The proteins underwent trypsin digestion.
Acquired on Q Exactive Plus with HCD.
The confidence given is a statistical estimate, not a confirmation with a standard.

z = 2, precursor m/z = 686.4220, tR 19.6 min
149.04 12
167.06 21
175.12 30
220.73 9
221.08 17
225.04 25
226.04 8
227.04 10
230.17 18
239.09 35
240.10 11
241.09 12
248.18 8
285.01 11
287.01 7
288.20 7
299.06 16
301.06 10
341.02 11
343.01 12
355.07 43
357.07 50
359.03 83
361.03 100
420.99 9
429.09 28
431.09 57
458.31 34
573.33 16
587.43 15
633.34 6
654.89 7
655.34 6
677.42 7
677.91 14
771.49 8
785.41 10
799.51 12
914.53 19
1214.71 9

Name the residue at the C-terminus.
R, that is, arginine.

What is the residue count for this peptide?
Number of residues: 8.

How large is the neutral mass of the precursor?
1370.829 Da, which is the difference m/z − 1.00728 multiplied by 2.

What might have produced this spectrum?
(+229.16)-K(+229.16)PDDALVR (confidence 95%)

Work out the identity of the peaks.
175.12 (y1), 458.31 (y4), 573.33 (y5), 785.41 (y7), 587.43 (b1), 799.51 (b3), 914.53 (b4), 677.42 (precursor-H2O++), 677.91 (precursor-NH3++), 230.17 (cleaved tag)

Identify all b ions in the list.
b1, b3 and b4.